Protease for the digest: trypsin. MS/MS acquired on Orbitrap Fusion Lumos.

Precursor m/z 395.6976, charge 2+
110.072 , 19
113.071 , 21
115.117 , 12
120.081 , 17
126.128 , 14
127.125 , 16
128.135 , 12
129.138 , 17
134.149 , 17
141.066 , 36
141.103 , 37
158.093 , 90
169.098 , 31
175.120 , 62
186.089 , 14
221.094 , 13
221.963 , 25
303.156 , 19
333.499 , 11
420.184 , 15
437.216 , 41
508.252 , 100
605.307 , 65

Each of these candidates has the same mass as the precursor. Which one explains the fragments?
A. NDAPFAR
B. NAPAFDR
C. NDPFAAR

Answer: B

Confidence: 0.95
Fragment ions:
| m/z | ion |
|---|---|
| 175.12 | y1 |
| 437.22 | y3 |
| 508.25 | y4 |
| 605.31 | y5 |
| 303.16 | y5^2 |
| 186.09 | b2 |
| 420.18 | y3-17 |
| 158.09 | a2 |
| 141.10 | int(AP-28) |
| 169.10 | int(AP) |
| 120.08 | immonium F |